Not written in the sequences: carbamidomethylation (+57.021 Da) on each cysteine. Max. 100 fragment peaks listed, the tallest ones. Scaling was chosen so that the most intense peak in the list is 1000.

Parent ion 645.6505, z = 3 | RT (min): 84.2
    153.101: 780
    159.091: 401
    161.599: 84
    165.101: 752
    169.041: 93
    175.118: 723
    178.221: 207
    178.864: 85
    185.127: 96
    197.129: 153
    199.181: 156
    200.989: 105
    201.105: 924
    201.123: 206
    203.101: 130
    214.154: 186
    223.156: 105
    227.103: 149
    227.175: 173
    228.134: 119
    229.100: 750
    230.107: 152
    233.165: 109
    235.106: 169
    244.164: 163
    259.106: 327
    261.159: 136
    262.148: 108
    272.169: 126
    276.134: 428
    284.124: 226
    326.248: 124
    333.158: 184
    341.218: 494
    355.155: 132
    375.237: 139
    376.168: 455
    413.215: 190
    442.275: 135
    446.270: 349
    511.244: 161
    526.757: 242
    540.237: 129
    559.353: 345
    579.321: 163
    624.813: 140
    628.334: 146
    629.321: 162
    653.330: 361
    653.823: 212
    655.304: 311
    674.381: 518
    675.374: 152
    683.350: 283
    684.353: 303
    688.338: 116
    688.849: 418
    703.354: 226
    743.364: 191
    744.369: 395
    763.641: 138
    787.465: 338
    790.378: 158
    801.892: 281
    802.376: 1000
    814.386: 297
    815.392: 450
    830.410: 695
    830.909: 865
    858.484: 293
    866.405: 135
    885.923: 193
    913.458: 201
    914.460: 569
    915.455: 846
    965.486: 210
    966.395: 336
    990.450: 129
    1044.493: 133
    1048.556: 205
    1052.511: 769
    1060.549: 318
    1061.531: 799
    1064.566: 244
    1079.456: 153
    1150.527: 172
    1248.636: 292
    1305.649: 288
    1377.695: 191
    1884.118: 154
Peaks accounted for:
175.118	y1
259.106	b2-NH3
276.134	b2
284.124	int(GPE)
333.158	b3
526.757	y8²⁺
624.813	y10²⁺
653.330	y11²⁺
655.304	y5
688.849	y12²⁺
744.369	y13-H2O²⁺
801.892	y14²⁺
802.376	y6
814.386	b15-H2O²⁺
830.410	y15²⁺
830.909	y15²⁺ 13C
866.405	b9-NH3
885.923	y16-NH3²⁺
915.455	y7
1052.511	y8
1248.636	y10
1305.649	y11
Putative peptide: FQGPEAGPVHLFTTYDR (0.99)
Share of listed intensity explained: 36%
Protein: Retinol-binding protein 3 (RBP3, P10745)
Organism: Homo sapiens
Neutral mass: 1933.930 Da
Residues the ladder does not order: F1-Q2, P4-E5, P8-V9, T13-D16

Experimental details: The biological source of the sample is Homo sapiens. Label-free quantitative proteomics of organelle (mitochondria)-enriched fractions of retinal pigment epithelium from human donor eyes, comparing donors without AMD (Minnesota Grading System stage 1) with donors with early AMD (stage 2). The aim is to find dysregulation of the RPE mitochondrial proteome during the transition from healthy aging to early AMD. Recorded for this sample: material: retinal pigment epithelium, organelle-enriched fraction; clinical group: early AMD (Minnesota Grading System stage 2). Digestion was done with trypsin. Spectra from Orbitrap Fusion Lumos.